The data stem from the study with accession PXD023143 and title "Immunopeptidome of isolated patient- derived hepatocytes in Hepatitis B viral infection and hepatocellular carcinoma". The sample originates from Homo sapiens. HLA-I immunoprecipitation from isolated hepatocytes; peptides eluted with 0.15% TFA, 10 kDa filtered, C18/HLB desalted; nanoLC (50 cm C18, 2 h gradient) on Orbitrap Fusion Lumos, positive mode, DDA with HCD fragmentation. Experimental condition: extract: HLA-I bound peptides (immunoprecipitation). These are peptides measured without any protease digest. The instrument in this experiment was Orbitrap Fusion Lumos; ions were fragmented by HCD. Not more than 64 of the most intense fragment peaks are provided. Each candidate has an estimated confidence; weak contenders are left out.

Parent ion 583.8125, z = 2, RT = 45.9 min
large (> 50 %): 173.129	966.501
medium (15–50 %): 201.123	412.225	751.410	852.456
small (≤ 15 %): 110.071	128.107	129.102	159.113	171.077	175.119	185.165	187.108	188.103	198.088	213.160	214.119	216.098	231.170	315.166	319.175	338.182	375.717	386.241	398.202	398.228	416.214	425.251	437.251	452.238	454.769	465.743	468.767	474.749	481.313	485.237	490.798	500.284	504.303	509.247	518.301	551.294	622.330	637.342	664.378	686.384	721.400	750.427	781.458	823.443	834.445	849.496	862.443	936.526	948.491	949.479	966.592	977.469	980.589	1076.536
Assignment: TVNTSLNVYR (99%)
Formula: C50H83N15O17; Bond coverage: 8 of 9; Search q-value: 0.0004; Precursor neutral mass: 1165.610 Da
Peak labels: {"y1": 175.119, "y2": 338.182, "y3": 437.251, "y4": 551.294, "y5": 664.378, "y6": 751.410, "y7": 852.456, "y8": 966.501, "b2": 201.123, "b3": 315.166, "b4": 416.214, "y7-H2O": 834.445, "y8-H2O": 948.491, "y8-NH3": 949.479, "y8-H2O++": 474.749, "b4-H2O": 398.202, "b5-H2O": 485.237, "a2": 173.129, "int. NT-CO": 188.103, "int. NT-H2O": 198.088, "int. VN": 214.119, "int. NT": 216.098}